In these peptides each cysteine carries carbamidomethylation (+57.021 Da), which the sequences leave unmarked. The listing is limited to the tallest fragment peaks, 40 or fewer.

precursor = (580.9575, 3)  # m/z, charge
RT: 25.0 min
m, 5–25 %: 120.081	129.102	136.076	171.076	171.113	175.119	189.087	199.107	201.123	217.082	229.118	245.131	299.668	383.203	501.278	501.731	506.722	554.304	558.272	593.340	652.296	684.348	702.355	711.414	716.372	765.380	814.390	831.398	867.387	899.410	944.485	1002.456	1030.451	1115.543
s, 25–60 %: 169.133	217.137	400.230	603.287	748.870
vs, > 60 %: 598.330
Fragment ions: 175.119: y1 +R; 400.230: y3 +PQ; 501.278: y4 +T; 598.330: y5 +P; 299.668: y5++; 711.414: y6 +I; 684.348: y11++; 748.870: y12++ +E; 814.390: y13++ +M; 245.131: b2 +LM; 867.387: b7; 1030.451: b8 +Y; 383.203: y3-NH3; 506.722: b8-H2O++; 217.137: a2; 1002.456: a8; 171.113: int. PT-CO; 199.107: int. PT; 201.123: int. EV-CO; 229.118: int. EV; 136.076: Y immonium
Best match: LMEEVDKYIPTPQR and a sodium ion in place of a proton (+21.982 Da), position not fixed by the fragments, 0.90
Taxon: Acetivibrio thermocellus
Observed mass: 1739.851 Da

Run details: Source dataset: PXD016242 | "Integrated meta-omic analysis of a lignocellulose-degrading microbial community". The sample: organism: SEM1b microbial consortium (Ruminiclostridium thermocellum, Coprothermobacter proteolyticus, Methanothermobacter thermautotrophicus and others); material: cells from culture; medium: spruce cellulose medium; time: 13 h. The protein sample was treated with trypsin for digestion. For these measurements the instrument was Q Exactive and fragmentation was done by HCD.